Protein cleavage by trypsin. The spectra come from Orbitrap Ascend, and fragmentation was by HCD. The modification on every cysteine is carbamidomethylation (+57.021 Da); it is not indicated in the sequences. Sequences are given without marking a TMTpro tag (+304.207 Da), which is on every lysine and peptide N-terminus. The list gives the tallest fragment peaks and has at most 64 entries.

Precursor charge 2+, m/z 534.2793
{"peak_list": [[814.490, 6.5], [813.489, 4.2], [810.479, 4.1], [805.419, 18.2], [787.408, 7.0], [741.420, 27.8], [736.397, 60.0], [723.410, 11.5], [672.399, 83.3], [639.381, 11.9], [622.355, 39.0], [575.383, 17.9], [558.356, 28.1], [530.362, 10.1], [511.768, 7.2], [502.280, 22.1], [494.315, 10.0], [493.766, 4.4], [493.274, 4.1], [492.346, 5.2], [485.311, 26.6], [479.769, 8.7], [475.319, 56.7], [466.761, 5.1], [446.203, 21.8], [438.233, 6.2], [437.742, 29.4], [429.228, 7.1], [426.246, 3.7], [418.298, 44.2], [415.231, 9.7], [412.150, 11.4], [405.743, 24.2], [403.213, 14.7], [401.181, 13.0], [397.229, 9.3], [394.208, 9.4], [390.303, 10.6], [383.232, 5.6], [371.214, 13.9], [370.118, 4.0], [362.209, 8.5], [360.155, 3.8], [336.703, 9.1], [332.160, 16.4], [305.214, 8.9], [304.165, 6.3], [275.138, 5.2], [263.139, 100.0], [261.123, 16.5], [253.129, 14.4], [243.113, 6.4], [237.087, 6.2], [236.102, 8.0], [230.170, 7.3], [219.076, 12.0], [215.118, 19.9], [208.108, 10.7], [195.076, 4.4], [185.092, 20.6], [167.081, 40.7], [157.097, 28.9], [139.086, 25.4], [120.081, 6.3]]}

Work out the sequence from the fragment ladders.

Precursor neutral mass is 1066.544 Da (m/z 534.2793, charge state 2+).

From the C-terminus, the y series, with water plus one proton (19.018) as its origin:
y2 263.139: +244.121 = possibly F + P, or L/I + M (order not shown)
y3 332.160: +69.021 = S(-18.01)
y4 446.203: +114.043 = N
The gap from the last y ion to the whole peptide (MH+) is 621.35, which corresponds to a stretch of undetermined residues

The b ions, taken from the N-terminus, build up from a proton (1.007):
b1 418.298: +417.291 = L/I with the terminal +304.21
b2 475.319: +57.021 = G
b3 622.355: +147.036 = M(+15.99)
b4 736.397: +114.042 = N
b5 805.419: +69.022 = S(-18.01)
Remainder from the last b ion to MH+ minus water: 244.12 = possibly F + P, or L/I + M (order not shown)

Sequence with mass gaps: LGM[Oxidation]NS[Dehydrated][gap 244.121]. Leu and Ile weigh the same, so both are written L.

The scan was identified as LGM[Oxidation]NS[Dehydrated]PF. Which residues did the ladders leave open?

244.121 Da is PF, whose residues add up to 244.121.
Its calculated mass is 1066.544 Da, and the precursor gives 1066.544.

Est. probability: 90%
Peak assignments: 263.139 y2, 332.160 y3, 446.203 y4, 418.298 b1, 475.319 b2, 622.355 b3, 736.397 b4, 805.419 b5, 558.356 b3-CH4SO, 672.399 b4-CH4SO, 741.420 b5-CH4SO, 787.408 b5-H2O, 390.303 a1, 502.280 prec-CH4SO²⁺, 120.081 immonium F, 305.214 whole tag